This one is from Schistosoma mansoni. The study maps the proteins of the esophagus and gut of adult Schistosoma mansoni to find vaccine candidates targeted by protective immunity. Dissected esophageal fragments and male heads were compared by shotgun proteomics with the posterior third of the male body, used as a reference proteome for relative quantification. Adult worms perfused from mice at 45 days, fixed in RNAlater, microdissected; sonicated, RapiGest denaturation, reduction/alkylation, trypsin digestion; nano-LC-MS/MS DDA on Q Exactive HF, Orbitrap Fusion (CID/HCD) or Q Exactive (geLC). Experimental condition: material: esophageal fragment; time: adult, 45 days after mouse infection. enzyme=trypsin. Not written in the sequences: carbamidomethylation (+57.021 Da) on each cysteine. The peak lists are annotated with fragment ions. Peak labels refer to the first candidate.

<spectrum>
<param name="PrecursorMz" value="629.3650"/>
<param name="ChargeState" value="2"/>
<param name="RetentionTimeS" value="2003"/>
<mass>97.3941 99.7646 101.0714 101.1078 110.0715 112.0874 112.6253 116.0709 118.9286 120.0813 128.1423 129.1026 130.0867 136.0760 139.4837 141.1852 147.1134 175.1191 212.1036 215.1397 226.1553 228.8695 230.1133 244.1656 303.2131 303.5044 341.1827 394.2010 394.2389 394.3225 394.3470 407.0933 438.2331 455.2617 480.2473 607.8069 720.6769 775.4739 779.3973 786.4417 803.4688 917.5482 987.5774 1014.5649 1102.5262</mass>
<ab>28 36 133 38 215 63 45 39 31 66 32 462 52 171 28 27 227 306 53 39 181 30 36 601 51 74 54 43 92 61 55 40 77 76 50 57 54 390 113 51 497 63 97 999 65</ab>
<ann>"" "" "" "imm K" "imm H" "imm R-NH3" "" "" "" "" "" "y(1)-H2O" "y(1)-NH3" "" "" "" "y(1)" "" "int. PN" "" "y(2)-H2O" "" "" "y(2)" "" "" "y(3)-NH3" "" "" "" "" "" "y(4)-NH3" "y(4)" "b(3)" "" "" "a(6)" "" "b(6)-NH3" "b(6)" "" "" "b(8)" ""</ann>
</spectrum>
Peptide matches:
1) WHRPIIPNPK, probability 90%
Modifications: none
Calculated monoisotopic mass: 1256.7142 Da
Precursor error: +1.0 ppm
Share of listed intensity explained: 68%
Bond coverage: 4 of 9
Taxon: Schistosoma mansoni